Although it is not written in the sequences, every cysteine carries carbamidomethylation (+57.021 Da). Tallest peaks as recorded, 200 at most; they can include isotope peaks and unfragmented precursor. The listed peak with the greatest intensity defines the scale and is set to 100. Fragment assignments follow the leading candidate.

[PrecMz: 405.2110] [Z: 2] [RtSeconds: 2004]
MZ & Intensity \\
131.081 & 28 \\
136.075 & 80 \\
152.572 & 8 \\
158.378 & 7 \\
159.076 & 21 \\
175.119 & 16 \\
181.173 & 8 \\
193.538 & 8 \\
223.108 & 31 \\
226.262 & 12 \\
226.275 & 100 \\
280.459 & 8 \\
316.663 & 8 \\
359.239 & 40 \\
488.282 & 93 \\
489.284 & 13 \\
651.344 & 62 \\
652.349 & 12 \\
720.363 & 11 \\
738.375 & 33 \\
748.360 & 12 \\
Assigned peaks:
131.081: a2
136.075: imm. Y
159.076: b2
175.119: y1
359.239: y3
488.282: y4
489.284: y4 13C
651.344: y5
652.349: y5 13C
720.363: y6-H2O
738.375: y6
Candidate peptides:
1. ASYEALR	99%
PTMs: none | Theoretical neutral mass: 808.4079 Da | Precursor error: -0.6 ppm | Explained intensity: 67% | Bonds covered: 5 of 6 | Precursor neutral mass: 808.407 Da | Order not shown by the fragments: A5-L6

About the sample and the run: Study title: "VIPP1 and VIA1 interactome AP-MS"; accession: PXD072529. The study covers Synechocystis sp. PCC 6803 and Chlamydomonas reinhardtii. Sample conditions: extract: co-immunoprecipitation eluate, in-gel trypsin digest. Enzymatic digestion was performed using trypsin. Spectra were acquired by HCD fragmentation.